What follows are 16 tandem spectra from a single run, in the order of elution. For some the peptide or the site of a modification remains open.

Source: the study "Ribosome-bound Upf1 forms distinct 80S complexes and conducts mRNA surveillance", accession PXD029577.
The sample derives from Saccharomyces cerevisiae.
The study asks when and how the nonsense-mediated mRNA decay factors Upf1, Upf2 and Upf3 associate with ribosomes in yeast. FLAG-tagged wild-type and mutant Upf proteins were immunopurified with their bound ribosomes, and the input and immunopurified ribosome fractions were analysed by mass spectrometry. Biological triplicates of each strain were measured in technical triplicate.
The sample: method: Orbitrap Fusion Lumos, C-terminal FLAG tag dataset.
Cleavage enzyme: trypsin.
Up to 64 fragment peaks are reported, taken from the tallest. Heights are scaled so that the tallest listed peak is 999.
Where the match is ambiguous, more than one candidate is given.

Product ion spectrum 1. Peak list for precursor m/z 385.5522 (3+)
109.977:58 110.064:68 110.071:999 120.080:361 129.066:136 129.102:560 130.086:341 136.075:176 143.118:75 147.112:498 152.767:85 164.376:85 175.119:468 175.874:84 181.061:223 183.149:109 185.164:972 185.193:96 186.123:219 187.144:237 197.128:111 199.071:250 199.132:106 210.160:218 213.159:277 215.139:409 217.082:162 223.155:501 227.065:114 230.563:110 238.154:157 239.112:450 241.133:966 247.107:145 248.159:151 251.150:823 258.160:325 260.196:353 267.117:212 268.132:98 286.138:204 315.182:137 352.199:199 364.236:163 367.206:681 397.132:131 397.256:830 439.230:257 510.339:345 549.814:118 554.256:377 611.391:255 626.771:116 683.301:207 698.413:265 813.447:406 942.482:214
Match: VLEDSTIHIK
Match confidence: firm
Error: +0.4 ppm
Observed mass: 1153.635 Da
Explained peaks:
ion	m/z
imm H	110.071
y1-H2O	129.102
y1-NH3	130.086
y1	147.112
a2	185.164
y3(2+)	199.132
b2	213.159
y2	260.196
internal TIH	352.199
internal IHI	364.236
y3	397.256
b8-H2O(2+)	439.230
y4	510.339
y5	611.391
y6	698.413
y7	813.447
y8	942.482

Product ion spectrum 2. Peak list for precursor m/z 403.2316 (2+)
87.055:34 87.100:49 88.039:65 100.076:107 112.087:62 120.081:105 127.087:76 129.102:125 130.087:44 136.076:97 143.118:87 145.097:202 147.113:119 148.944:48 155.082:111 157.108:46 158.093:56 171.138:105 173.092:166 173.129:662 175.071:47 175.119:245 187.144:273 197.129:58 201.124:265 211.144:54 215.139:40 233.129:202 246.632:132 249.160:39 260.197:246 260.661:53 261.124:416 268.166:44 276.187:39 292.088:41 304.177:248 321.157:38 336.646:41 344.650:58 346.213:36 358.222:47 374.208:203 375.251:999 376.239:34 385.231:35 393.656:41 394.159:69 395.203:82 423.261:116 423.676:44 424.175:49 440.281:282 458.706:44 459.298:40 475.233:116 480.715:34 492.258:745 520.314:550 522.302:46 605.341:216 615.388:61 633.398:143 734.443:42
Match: SIIPGYR
Match confidence: good
Error: -0.9 ppm
Observed mass: 804.449 Da
Explained peaks:
ion	m/z
imm R-NH3	112.087
imm Y	136.076
y1-H2O	157.108
y1-NH3	158.093
a2	173.129
y1	175.119
b2	201.124
y4(2+)	246.632
internal IPG	268.166
y2-NH3	321.157
y3	395.203
y4-NH3	475.233
y4	492.258
y5	605.341
Likely interfering peptide: ATLPYIK (2+), giving y1 147.113, b2 173.092, y2 260.197, y3 423.261, y4 520.314, y5 633.398, y6 734.443

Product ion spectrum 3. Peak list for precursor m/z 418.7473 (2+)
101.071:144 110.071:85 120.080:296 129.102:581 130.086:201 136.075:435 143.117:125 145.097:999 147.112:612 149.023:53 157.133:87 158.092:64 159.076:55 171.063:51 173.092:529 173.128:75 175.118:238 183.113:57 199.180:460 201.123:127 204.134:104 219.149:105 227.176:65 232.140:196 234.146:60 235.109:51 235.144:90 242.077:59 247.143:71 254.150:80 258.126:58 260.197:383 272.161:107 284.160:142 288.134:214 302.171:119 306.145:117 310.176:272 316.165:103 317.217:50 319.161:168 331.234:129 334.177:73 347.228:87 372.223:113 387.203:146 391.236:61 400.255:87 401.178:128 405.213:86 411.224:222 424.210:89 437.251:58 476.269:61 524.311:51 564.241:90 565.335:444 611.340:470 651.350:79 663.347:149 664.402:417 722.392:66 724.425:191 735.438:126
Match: TAVFSALK
Match confidence: firm
Error: -0.4 ppm
Observed mass: 835.480 Da
Explained peaks:
ion	m/z
imm F	120.080
y1-H2O	129.102
y1-NH3	130.086
a2	145.097
y1	147.112
internal SA	159.076
b2	173.092
y4-NH3(2+)	201.123
internal VF-CO	219.149
internal FS	235.109
internal VF	247.143
b3-H2O	254.150
y2	260.197
b3	272.161
internal FSA-H2O	288.134
internal FSA	306.145
internal VFS-H2O	316.165
y3	331.234
internal VFS	334.177
y4-H2O	400.255
internal AVFS	405.213
y5	565.335
y6	664.402
y7	735.438
Likely interfering peptide: IISLTYK (2+), giving b2 227.176, y2 310.176, y3 411.224, y4 524.311, y5 611.340, y6 724.425

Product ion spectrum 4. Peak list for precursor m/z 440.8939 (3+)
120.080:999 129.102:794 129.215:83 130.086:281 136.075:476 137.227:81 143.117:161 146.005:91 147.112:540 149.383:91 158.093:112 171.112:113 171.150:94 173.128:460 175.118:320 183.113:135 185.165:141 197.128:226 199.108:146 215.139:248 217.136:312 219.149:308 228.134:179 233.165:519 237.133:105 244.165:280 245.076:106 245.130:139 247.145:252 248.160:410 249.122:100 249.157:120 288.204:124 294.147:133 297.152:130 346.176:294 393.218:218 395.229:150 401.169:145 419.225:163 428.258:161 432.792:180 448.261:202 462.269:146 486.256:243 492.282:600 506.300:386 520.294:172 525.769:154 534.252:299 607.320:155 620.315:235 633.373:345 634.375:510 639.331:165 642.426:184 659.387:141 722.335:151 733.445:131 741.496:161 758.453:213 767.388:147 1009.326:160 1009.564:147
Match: IKDEIDDPFTK
Match confidence: firm
Error: -0.8 ppm
Observed mass: 1319.660 Da
Explained peaks:
ion	m/z
imm F	120.080
y1-H2O	129.102
y1-NH3	130.086
y1	147.112
y2	248.160
internal PFT	346.176
y3	395.229
b4	486.256
y4	492.282
y6	722.335

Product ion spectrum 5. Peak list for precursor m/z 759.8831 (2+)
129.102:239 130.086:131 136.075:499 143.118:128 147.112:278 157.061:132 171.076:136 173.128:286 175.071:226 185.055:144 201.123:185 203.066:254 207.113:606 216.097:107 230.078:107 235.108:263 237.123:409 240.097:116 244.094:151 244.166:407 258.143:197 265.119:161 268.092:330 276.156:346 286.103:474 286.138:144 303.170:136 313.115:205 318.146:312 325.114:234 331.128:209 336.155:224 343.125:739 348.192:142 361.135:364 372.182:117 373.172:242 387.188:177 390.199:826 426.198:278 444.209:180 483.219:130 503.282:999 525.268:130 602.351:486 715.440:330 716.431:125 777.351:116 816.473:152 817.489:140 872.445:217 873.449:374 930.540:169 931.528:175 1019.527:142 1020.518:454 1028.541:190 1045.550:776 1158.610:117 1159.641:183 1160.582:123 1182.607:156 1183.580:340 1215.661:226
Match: DSTGIDNTLVLNEK
Match confidence: firm
Error: -3.7 ppm
Observed mass: 1517.752 Da
Explained peaks:
ion	m/z
y1-H2O	129.102
y1-NH3	130.086
y1	147.112
a2	175.071
b2-H2O	185.055
b2	203.066
internal NT	216.097
internal DN	230.078
internal NE	244.094
y2-H2O	258.143
y2	276.156
b3-H2O	286.103
internal GID	286.138
b4-H2O	343.125
b4	361.135
y3-H2O	372.182
y3-NH3	373.172
internal TGID	387.188
y3	390.199
internal IDNT	444.209
y4	503.282
y5	602.351
y6	715.440
y7	816.473
y8	930.540
y9-NH3	1028.541
y9	1045.550
y11	1215.661

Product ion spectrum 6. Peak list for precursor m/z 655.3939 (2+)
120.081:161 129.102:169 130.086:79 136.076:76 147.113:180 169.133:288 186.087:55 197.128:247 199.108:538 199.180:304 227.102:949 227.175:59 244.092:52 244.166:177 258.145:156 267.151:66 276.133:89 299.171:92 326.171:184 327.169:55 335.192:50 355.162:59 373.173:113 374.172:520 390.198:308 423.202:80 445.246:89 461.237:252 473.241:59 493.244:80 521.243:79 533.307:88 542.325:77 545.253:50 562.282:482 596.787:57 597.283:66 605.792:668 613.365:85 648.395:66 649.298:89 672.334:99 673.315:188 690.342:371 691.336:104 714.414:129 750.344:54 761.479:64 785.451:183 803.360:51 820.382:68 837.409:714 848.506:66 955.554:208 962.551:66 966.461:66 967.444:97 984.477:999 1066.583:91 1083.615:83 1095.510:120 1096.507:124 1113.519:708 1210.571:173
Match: LIQGLATAGQLPK
Match confidence: good
Error: -2.5 ppm
Observed mass: 1308.773 Da
Explained peaks:
ion	m/z
y1-H2O	129.102
y1-NH3	130.086
y1	147.113
a2	199.180
b2	227.175
y2	244.166
y11-H2O(2+)	533.307
y5	542.325
y6	613.365
y7	714.414
y8	785.451
y10	955.554
y11-NH3	1066.583
y11	1083.615

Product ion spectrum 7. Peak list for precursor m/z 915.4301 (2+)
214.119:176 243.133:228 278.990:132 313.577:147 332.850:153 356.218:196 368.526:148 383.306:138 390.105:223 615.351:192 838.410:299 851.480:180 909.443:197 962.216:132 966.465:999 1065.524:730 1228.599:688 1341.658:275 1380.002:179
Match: VNC[Carbamidomethyl]DLYVGASGNELYR
Match confidence: good
Error: +2.3 ppm
Observed mass: 1828.846 Da
Explained peaks:
ion	m/z
b2	214.119
internal EL	243.133
internal NC[Carbamidomethyl]D	390.105
y7	838.410
y8	909.443
y9	966.465
y10	1065.524
y11	1228.599
y12	1341.658

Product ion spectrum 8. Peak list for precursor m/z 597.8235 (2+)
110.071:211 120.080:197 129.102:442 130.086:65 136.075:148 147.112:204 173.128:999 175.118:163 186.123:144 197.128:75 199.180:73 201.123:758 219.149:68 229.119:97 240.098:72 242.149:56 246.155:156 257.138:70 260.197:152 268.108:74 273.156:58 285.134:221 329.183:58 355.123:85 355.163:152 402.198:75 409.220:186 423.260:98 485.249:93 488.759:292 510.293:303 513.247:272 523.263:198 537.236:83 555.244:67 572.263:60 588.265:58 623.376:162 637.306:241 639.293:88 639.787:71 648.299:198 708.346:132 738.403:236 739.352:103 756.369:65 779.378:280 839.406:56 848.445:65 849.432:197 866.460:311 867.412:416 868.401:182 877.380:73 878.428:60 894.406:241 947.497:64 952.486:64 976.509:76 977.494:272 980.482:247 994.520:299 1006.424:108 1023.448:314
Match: SLQQDLSYLK
Match confidence: firm
Error: +2.7 ppm
Observed mass: 1193.632 Da
Explained peaks:
ion	m/z
y1-H2O	129.102
y1-NH3	130.086
imm Y	136.075
y1	147.112
a2	173.128
b2	201.123
internal DL	229.119
internal LQ	242.149
y2	260.197
b3	329.183
y3	423.260
y8-H2O(2+)	488.759
y4	510.293
b5-NH3	555.244
b5	572.263
y5	623.376
y6	738.403
y7-H2O	848.445
y7-NH3	849.432
y7	866.460
y8-H2O	976.509
y8-NH3	977.494
y8	994.520

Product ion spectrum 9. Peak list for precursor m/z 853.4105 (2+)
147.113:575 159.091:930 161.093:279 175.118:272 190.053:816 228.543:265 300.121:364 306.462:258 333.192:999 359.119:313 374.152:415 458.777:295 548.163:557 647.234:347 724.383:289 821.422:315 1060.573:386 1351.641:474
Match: [Acetyl]-M[Oxidation]DNEVEKNIEIWK
Match confidence: good
Error: +2.1 ppm
Observed mass: 1704.806 Da
Explained peaks:
ion	m/z
y1	147.113
imm W	159.091
b1	190.053
y2	333.192
internal DNE	359.119
b4	548.163
b5	647.234

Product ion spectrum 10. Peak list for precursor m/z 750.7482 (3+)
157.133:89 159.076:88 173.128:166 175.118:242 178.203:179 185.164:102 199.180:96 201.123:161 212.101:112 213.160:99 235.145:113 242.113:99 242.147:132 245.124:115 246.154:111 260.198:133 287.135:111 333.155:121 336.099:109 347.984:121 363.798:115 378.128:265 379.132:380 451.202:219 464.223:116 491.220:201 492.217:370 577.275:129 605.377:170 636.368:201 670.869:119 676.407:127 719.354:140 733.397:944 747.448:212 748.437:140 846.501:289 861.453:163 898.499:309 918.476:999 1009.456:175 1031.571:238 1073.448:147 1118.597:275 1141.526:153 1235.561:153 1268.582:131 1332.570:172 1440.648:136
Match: LQLHLAAVSAQSLGQPNIYAR
Match confidence: firm
Error: -2.3 ppm
Observed mass: 2249.223 Da
Explained peaks:
ion	m/z
y1	175.118
b2	242.147
y2	246.154
internal SAQ	287.135
b5	605.377
b6	676.407
y6	733.397
b7	747.448
y7	861.453
y8	918.476
y9	1031.571
y10	1118.597

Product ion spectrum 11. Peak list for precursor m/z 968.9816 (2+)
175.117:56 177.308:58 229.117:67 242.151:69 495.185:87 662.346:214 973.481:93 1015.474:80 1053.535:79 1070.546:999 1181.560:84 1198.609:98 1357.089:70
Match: LDYSFLQPPVDTASEVR
Match confidence: good
Error: -4.7 ppm
Observed mass: 1935.949 Da
Explained peaks:
ion	m/z
y1	175.117
b2	229.117
internal LQ	242.151
y6	662.346
y9	973.481
y10-NH3	1053.535
y10	1070.546
y11-NH3	1181.560
y11	1198.609

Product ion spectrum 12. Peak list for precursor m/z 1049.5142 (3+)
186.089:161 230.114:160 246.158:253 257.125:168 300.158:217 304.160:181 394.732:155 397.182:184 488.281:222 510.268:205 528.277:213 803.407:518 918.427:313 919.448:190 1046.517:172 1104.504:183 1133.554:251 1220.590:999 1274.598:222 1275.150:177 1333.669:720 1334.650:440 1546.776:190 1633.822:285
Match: SAAGQLALDLANSGDESNVISSKDWELEAR
Match confidence: good
Error: +1.4 ppm
Observed mass: 3145.521 Da
Explained peaks:
ion	m/z
internal GQ	186.089
b3	230.114
y2	246.158
internal AGQ	257.125
y5-H2O(2+)	300.158
b5-H2O	397.182
y4	488.281
b6-H2O	510.268
b6	528.277
y6	803.407
y7	918.427
y8	1046.517
y9	1133.554
y10	1220.590
y23(2+)	1274.598
y11	1333.669
y13	1546.776
y14	1633.822

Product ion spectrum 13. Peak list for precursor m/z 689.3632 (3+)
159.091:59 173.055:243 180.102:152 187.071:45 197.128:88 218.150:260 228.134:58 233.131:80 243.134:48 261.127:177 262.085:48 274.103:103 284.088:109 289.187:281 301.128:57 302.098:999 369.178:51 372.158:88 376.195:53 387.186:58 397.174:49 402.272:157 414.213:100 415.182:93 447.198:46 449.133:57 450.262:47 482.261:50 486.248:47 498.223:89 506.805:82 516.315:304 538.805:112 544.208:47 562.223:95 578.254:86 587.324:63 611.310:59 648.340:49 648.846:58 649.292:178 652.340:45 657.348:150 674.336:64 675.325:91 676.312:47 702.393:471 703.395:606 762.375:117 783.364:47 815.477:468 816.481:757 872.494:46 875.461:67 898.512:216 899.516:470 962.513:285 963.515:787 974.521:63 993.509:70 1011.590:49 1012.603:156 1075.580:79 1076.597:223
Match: LQNSNPEPLVVILASDSNR
Match confidence: good
Error: -6.1 ppm
Observed mass: 2065.068 Da
Explained peaks:
ion	m/z
y3	376.195
y5	578.254
y6	649.292
y7	762.375
b7	783.364
y8	875.461
y9	974.521
b9	993.509

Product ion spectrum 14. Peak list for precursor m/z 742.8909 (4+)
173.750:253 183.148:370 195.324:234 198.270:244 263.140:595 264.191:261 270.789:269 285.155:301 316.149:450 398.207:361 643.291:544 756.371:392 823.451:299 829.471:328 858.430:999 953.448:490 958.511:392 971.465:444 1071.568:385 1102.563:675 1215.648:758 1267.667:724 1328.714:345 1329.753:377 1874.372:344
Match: LNDHYLNTLQSDLLLINYSHNAAVVK
Match confidence: tentative
Observed mass: 2967.534 Da
Explained peaks:
ion	m/z
internal SDL	316.149
b5	643.291
b6	756.371
b8-H2O	953.448
b8	971.465
y10	1102.563
y11	1215.648
y12	1328.714

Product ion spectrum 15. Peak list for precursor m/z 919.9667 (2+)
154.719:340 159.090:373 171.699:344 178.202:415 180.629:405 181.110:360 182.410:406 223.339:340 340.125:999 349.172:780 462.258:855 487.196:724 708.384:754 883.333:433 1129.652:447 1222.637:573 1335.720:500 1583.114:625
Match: QNNFINDATLFVLSDK
Match confidence: good
Error: -1.2 ppm
Observed mass: 1837.919 Da
Explained peaks:
ion	m/z
b3-NH3	340.125
y3	349.172
y4	462.258
b4-NH3	487.196
y11	1222.637
y12	1335.720

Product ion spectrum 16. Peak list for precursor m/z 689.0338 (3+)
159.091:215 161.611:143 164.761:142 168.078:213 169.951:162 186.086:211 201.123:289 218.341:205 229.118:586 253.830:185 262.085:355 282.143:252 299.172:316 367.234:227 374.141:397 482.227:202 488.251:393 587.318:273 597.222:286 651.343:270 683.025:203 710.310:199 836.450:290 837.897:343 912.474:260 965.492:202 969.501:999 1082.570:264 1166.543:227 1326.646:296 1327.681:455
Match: QGLIDLVDEIGSHDAEILK
Match confidence: good
Error: +2.7 ppm
Observed mass: 2064.080 Da
Explained peaks:
ion	m/z
b2-H2O	168.078
b2	186.086
internal ID-CO	201.123
internal ID	229.118
b3-NH3	282.143
b3	299.172
prec-H2O(3+)	683.025
b8-H2O	836.450
b16-H2O(2+)	837.897
y8	912.474
b9-H2O	965.492
y9	969.501
y10	1082.570
y12	1326.646